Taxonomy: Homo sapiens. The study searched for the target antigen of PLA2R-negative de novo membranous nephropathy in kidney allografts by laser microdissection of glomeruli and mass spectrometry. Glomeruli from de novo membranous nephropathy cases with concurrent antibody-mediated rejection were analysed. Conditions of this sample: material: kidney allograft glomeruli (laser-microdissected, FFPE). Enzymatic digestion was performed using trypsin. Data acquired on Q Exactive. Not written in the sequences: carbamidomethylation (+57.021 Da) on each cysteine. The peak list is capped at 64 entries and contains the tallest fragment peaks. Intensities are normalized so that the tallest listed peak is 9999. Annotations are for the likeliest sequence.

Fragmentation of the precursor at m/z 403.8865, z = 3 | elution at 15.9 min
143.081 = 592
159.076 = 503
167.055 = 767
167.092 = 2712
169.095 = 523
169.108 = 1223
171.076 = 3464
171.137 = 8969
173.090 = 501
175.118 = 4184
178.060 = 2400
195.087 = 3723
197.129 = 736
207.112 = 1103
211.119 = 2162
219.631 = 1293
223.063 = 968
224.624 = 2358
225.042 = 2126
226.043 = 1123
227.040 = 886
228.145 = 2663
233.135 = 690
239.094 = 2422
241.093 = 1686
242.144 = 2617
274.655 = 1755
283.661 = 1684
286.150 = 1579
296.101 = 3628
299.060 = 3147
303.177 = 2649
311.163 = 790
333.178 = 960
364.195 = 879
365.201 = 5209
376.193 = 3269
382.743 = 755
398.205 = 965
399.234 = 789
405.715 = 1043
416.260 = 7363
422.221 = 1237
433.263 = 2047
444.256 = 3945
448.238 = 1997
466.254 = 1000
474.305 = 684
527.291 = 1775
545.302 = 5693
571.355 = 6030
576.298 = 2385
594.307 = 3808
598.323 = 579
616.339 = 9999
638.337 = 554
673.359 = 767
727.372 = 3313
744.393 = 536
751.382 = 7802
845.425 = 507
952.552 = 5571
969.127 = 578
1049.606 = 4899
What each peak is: 175.118 (y1) | 303.177 (y2) | 416.260 (y3) | 545.302 (y4) | 616.339 (y5) | 744.393 (y6) | 228.145 (b2) | 365.201 (b3) | 466.254 (b4) | 594.307 (b5) | 333.178 (b6++) | 286.150 (y2-NH3) | 399.234 (y3-NH3) | 527.291 (y4-H2O) | 598.323 (y5-H2O) | 727.372 (y6-NH3) | 211.119 (b2-NH3) | 448.238 (b4-H2O) | 224.624 (b4-H2O++) | 576.298 (b5-H2O) | 398.205 (prec-NH3+++)
Peptide call: ARHTQAELQR
ID confidence: high
PTMs: none; Chemical formula: C49H84N20O16; Error: +0.2 ppm; Explained intensity: 40%; Bonds covered: 8 of 9; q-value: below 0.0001; From protein: Laminin subunit beta-2 (LAMB2, P55268); Residues: 1456-1465; Precursor neutral mass: 1208.638 Da